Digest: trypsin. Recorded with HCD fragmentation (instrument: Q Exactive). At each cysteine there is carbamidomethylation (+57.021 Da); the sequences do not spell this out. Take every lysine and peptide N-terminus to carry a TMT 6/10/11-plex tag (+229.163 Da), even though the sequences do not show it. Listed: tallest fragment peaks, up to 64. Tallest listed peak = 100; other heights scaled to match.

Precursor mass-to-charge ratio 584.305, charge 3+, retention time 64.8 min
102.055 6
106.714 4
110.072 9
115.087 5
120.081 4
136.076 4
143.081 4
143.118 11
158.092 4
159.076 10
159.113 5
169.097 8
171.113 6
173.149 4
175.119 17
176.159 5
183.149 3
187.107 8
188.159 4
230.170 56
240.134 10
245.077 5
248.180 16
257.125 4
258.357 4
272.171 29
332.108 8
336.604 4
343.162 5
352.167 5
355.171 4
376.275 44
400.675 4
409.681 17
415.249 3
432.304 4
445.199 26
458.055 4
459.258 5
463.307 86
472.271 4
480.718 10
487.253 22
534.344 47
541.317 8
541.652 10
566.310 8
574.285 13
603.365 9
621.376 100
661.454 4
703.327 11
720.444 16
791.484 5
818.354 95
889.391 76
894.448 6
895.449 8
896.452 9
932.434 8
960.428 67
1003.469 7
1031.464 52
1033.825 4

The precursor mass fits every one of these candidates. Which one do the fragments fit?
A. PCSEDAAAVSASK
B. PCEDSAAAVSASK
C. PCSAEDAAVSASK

Option A: PCSEDAAAVSASK.

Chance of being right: 0.99
Peak annotations:
- 102.055: immonium E
- 115.087: int AA-CO
- 143.081: int AA
- 143.118: int AV-CO
- 159.076: int SA
- 159.113: int VS-CO
- 169.097: int VS-H2O
- 171.113: int AV
- 187.107: int VS
- 230.170: tag ion
- 245.077: int ED
- 332.108: int SED
- 376.275: y1
- 459.258: a2
- 463.307: y2
- 487.253: b2
- 534.344: y3
- 574.285: b3
- 603.365: y4-H2O
- 621.376: y4
- 703.327: b4
- 720.444: y5
- 791.484: y6
- 818.354: b5
- 889.391: b6
- 932.434: a7
- 960.428: b7
- 1003.469: a8
- 1031.464: b8